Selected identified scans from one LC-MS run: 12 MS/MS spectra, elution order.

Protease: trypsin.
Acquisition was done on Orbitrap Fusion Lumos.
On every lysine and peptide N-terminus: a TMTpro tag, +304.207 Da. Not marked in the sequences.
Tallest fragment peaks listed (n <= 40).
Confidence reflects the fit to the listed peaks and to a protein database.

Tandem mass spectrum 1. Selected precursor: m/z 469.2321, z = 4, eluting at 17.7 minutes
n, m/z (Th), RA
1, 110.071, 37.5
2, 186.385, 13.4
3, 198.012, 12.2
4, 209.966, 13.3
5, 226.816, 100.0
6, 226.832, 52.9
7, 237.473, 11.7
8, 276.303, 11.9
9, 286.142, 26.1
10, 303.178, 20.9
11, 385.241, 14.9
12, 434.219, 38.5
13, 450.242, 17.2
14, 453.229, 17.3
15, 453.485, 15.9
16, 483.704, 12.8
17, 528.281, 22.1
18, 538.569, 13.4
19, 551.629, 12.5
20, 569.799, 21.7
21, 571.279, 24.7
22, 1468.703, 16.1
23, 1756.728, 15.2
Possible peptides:
1. RHAQEEM(ox)THMQR (fairly confident)
Intensity explained: 31%; Backbone bonds with an ion: 4 of 11; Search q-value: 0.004; Measured neutral mass: 1872.899 Da
Peak annotations: 303.178: y(2); 434.219: y(3); 571.279: y(4); 286.142: y(4)(2+); 528.281: b(6)(2+); 110.071: immonium H

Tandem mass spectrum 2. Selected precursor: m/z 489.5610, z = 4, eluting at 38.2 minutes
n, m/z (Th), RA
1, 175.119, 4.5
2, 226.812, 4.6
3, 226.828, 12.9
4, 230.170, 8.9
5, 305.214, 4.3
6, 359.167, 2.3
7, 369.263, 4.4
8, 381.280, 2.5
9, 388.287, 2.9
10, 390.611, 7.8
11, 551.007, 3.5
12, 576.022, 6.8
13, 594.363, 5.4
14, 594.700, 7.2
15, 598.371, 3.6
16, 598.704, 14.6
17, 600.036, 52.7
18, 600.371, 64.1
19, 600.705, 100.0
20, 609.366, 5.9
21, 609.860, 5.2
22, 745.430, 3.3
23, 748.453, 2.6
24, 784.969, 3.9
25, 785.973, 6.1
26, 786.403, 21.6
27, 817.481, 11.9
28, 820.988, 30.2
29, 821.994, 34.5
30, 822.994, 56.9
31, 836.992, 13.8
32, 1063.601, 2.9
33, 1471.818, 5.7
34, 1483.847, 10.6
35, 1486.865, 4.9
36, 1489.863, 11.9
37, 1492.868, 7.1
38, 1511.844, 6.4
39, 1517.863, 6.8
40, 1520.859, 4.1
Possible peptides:
1. KKPAEINSR (fairly confident)
Intensity explained: 9%; Backbone bonds with an ion: 3 of 8; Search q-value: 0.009; Measured neutral mass: 1954.215 Da
Peak annotations: 175.119: y(1); 786.403: y(7); 609.860: y(8)(2+); 369.263: b(1)(2+); 390.611: b(2)(3+); 359.167: y(3)-17; 305.214: intact tag

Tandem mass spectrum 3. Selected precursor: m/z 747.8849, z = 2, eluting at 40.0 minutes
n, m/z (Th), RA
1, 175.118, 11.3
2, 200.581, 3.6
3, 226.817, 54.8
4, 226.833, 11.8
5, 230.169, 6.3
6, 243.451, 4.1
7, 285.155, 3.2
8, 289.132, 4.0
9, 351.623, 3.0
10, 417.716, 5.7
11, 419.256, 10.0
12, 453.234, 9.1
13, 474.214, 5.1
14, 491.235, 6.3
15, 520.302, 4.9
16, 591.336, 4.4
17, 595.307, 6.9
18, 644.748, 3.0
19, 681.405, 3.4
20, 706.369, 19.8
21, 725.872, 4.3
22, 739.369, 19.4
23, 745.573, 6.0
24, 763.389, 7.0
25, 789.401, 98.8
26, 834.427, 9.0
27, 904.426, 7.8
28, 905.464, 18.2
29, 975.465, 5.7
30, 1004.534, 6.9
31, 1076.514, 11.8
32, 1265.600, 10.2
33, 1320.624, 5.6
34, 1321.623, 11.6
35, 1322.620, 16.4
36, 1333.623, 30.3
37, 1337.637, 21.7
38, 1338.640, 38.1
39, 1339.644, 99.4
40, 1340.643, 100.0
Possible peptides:
1. NTADGAAVNAMR (confident)
Intensity explained: 36%; Backbone bonds with an ion: 9 of 11; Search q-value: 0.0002; Measured neutral mass: 1493.755 Da
Peak annotations: 175.118: y(1); 491.235: y(4); 789.401: y(8); 904.426: y(9); 975.465: y(10); 1076.514: y(11); 419.256: b(1); 520.302: b(2); 591.336: b(3); 706.369: b(4); 763.389: b(5); 834.427: b(6); 905.464: b(7); 1004.534: b(8); 289.132: y(2)-17; 474.214: y(4)-17; 739.369: p-17(2+); 285.155: int AVN

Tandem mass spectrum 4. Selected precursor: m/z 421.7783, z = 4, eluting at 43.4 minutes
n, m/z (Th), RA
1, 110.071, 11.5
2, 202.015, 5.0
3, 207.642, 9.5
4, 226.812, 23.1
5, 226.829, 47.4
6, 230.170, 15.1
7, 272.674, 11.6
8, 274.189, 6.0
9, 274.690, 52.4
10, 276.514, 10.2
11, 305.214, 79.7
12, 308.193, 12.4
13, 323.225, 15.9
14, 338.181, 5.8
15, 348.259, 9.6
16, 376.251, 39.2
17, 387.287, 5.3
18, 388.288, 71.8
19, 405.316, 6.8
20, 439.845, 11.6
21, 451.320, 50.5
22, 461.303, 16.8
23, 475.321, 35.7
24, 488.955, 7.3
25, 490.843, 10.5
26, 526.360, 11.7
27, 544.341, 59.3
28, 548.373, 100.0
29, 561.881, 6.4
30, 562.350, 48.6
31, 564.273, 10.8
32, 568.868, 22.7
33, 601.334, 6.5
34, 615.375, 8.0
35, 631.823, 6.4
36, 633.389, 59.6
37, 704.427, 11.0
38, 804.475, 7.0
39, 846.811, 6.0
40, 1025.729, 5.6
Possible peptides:
1. AVSAAKPK (confident)
Intensity explained: 64%; Backbone bonds with an ion: 7 of 7; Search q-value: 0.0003; Measured neutral mass: 1683.084 Da
Peak annotations: 451.320: y(1); 548.373: y(2); 274.690: y(2)(2+); 490.843: y(3)(2+); 526.360: y(4)(2+); 561.881: y(5)(2+); 376.251: b(1); 475.321: b(2); 562.350: b(3); 633.389: b(4); 704.427: b(5); 568.868: b(6)(2+); 544.341: b(3)-18; 615.375: b(4)-18; 348.259: a(1); 305.214: intact tag

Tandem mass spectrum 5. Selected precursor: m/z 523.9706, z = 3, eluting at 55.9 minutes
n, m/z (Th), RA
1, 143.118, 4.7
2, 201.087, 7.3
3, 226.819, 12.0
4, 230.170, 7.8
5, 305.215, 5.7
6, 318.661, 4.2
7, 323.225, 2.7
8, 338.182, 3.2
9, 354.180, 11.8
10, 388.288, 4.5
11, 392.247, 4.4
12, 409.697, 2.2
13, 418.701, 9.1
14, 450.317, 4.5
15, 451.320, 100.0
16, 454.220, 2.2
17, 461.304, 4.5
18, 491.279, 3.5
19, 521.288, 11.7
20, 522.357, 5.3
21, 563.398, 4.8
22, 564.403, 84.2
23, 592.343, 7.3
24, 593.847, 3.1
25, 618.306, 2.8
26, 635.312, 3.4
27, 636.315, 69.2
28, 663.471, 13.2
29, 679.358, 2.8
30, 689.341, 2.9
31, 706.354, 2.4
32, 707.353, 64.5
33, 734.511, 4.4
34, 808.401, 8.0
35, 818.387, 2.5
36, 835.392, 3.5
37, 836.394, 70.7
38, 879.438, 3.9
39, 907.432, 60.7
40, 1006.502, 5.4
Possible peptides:
1. SEDAEAVLK (confident)
Intensity explained: 83%; Backbone bonds with an ion: 8 of 8; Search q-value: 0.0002; Measured neutral mass: 1568.890 Da
Peak annotations: 451.320: y(1); 564.403: y(2); 663.471: y(3); 734.511: y(4); 392.247: b(1); 521.288: b(2); 636.315: b(3); 707.353: b(4); 836.394: b(5); 907.432: b(6); 1006.502: b(7); 618.306: b(3)-18; 689.341: b(4)-18; 818.387: b(5)-18; 679.358: a(4); 808.401: a(5); 879.438: a(6); 201.087: int AE; 305.215: intact tag

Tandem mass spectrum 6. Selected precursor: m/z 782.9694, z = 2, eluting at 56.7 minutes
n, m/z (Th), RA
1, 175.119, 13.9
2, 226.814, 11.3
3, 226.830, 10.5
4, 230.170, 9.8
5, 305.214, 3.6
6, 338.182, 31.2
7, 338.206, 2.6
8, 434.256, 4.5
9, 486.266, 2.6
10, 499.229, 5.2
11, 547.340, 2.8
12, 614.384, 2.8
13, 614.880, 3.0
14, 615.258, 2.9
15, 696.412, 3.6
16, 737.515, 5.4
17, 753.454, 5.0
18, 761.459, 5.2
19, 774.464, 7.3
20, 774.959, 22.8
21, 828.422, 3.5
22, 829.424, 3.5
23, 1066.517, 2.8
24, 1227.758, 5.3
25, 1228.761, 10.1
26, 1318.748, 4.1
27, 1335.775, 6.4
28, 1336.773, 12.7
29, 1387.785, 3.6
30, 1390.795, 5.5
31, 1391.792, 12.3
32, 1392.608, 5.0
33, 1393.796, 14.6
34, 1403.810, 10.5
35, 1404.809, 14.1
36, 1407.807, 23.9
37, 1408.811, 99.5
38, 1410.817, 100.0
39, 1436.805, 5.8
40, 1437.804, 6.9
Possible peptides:
1. KIFTEYR (fairly confident)
Intensity explained: 14%; Backbone bonds with an ion: 3 of 6; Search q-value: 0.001; Measured neutral mass: 1563.924 Da
Peak annotations: 175.119: y(1); 338.182: y(2); 828.422: y(6); 737.515: b(1); 1227.758: b(5); 614.384: b(5)(2+); 305.214: intact tag; 614.880: b(5)(2+) M+1; 829.424: y(6) M+1

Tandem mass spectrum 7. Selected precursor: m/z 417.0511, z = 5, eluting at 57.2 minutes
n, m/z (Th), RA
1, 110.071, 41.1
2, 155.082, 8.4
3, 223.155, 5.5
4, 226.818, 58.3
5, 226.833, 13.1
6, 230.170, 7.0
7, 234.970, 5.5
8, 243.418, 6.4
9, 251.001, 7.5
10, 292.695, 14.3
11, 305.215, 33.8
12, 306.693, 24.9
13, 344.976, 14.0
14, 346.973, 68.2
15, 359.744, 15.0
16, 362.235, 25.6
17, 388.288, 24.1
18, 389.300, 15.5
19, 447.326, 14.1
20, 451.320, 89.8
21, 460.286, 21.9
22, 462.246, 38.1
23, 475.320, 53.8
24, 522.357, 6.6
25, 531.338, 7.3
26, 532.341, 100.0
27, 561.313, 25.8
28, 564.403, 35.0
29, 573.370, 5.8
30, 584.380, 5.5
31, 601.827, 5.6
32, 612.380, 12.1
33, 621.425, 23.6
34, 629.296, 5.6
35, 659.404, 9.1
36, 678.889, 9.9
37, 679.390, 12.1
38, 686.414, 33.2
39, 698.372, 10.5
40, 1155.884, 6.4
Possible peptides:
1. GLHLPEKHVTWR (confident)
Intensity explained: 34%; Backbone bonds with an ion: 7 of 11; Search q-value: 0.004; Measured neutral mass: 2080.219 Da
Peak annotations: 462.246: y(3); 561.313: y(4); 698.372: y(5); 678.889: y(8)(2+); 362.235: b(1); 475.320: b(2); 612.380: b(3); 306.693: b(3)(2+); 447.326: a(2); 584.380: a(3); 659.404: int PEK; 110.071: immonium H; 305.215: intact tag; 679.390: y(8)(2+) M+1

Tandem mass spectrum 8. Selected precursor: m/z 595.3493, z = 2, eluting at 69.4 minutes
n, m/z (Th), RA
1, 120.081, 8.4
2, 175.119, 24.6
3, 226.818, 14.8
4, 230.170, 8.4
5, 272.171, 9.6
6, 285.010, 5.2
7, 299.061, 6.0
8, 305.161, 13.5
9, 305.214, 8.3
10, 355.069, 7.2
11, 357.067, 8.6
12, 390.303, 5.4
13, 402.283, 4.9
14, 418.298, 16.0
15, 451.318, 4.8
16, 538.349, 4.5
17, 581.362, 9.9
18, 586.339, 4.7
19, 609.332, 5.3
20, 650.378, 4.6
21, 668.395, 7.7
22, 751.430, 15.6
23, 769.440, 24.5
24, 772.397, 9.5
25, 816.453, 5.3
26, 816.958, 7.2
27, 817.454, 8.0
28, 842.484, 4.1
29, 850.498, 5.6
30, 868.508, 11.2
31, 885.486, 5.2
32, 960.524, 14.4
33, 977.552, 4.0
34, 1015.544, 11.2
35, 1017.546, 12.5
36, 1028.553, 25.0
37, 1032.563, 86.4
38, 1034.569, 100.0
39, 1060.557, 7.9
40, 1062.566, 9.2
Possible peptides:
1. LYSTVFR (confident)
Intensity explained: 32%; Backbone bonds with an ion: 6 of 6; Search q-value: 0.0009; Measured neutral mass: 1188.684 Da
Peak annotations: 175.119: y(1); 609.332: y(5); 772.397: y(6); 418.298: b(1); 581.362: b(2); 668.395: b(3); 769.440: b(4); 868.508: b(5); 305.161: y(2)-17; 650.378: b(3)-18; 751.430: b(4)-18; 850.498: b(5)-18; 390.303: a(1); 586.339: p-18(2+); 120.081: immonium F; 305.214: intact tag

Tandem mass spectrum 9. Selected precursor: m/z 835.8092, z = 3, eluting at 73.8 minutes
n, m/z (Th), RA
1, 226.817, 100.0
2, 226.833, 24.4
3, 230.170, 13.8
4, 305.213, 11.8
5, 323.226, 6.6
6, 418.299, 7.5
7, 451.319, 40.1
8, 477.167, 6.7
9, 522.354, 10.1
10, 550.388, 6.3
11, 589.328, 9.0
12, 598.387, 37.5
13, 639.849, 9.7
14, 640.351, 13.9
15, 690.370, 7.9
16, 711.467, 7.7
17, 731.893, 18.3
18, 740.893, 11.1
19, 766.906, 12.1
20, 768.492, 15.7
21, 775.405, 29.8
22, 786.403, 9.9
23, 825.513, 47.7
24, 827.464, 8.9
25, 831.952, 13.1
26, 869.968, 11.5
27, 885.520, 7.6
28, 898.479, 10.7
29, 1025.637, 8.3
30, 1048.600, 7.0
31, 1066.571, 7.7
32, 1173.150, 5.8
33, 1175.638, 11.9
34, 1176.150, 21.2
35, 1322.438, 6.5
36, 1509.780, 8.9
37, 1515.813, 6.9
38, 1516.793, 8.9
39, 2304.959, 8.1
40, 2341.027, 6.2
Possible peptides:
1. GIRDATSATTTTSLGGLFK (confident)
Intensity explained: 46%; Backbone bonds with an ion: 9 of 18; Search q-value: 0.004; Measured neutral mass: 2504.406 Da
Peak annotations: 451.319: y(1); 598.387: y(2); 711.467: y(3); 768.492: y(4); 825.513: y(5); 1025.637: y(7); 589.328: b(9)(2+); 639.849: b(10)(2+); 690.370: b(11)(2+); 740.893: b(12)(2+); 731.893: b(12)-18(2+); 775.405: b(13)-18(2+); 831.952: b(14)-18(2+); 305.213: intact tag; 640.351: b(10)(2+) M+1

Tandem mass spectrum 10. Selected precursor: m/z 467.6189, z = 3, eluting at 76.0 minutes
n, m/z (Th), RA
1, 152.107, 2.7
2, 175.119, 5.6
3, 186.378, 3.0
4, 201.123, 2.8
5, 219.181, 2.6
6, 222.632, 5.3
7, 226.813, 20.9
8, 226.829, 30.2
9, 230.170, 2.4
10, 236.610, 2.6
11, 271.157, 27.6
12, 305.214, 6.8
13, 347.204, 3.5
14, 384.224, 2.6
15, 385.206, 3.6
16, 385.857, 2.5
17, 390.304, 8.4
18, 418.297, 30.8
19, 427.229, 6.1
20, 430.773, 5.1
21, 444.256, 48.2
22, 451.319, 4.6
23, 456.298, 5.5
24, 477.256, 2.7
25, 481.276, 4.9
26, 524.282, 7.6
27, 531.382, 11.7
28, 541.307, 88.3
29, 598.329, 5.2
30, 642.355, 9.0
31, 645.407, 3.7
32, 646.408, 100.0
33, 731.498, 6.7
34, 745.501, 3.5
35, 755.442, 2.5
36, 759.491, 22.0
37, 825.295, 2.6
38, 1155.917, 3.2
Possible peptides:
1. LLDLTPPTAR (confident)
Intensity explained: 77%; Backbone bonds with an ion: 8 of 9; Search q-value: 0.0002; Measured neutral mass: 1399.835 Da
Peak annotations: 175.119: y(1); 347.204: y(3); 444.256: y(4); 222.632: y(4)(2+); 541.307: y(5); 271.157: y(5)(2+); 642.355: y(6); 755.442: y(7); 418.297: b(1); 531.382: b(2); 646.408: b(3); 759.491: b(4); 427.229: y(4)-17; 524.282: y(5)-17; 390.304: a(1); 731.498: a(4); 305.214: intact tag

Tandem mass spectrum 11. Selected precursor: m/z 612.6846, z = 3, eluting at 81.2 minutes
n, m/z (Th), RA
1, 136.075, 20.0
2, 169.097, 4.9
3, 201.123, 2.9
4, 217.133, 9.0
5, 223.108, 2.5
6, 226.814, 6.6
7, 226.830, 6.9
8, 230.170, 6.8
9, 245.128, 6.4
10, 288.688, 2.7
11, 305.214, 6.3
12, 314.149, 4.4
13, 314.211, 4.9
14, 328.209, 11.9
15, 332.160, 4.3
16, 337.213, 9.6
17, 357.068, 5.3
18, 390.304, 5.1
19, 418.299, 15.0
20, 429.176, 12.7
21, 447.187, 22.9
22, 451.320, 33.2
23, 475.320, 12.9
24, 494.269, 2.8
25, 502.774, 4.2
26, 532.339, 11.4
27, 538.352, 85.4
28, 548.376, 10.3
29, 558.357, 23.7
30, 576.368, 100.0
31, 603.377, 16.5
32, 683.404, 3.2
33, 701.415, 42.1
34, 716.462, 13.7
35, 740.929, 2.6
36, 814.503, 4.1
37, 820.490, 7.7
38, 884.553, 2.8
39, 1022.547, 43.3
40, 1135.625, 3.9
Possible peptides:
1. IGTPFSDLYSK (confident)
Intensity explained: 78%; Backbone bonds with an ion: 8 of 10; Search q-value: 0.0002; Measured neutral mass: 1835.032 Da
Peak annotations: 451.320: y(1); 538.352: y(2); 701.415: y(3); 814.503: y(4); 418.299: b(1); 475.320: b(2); 576.368: b(3); 820.490: b(5); 1022.547: b(7); 1135.625: b(8); 683.404: y(3)-18; 558.357: b(3)-18; 390.304: a(1); 548.376: a(3); 217.133: int PF-28; 245.128: int PF; 314.149: int PFS-18; 332.160: int PFS; 447.187: int PFSD; 136.075: immonium Y; 305.214: intact tag

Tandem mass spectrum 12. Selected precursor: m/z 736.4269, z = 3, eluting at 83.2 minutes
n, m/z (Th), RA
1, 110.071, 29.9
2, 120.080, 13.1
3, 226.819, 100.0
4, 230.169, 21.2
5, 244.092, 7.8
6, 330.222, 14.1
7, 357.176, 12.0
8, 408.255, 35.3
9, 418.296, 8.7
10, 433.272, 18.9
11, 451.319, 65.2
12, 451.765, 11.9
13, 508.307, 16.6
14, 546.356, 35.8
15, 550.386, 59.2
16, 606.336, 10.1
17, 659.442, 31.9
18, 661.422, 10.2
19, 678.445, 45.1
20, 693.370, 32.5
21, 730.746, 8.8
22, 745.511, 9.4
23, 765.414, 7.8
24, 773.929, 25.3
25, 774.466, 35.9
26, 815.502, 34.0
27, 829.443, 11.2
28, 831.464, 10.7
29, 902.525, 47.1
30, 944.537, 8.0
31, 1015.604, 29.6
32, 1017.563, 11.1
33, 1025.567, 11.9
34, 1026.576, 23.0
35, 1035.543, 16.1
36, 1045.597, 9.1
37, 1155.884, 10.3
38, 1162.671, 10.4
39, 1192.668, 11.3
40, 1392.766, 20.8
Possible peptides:
1. QLLDQLFTEHQVK (confident)
Intensity explained: 65%; Backbone bonds with an ion: 12 of 12; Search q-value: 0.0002; Measured neutral mass: 2206.259 Da
Peak annotations: 451.319: y(1); 550.386: y(2); 678.445: y(3); 815.502: y(4); 408.255: y(4)(2+); 944.537: y(5); 1045.597: y(6); 1192.668: y(7); 831.464: y(11)(2+); 433.272: b(1); 546.356: b(2); 659.442: b(3); 774.466: b(4); 902.525: b(5); 1015.604: b(6); 1162.671: b(7); 1392.766: b(9); 765.414: b(10)(2+); 829.443: b(11)(2+); 661.422: y(3)-17; 730.746: p-17(3+); 244.092: int DQ; 357.176: int LDQ; 110.071: immonium H; 120.080: immonium F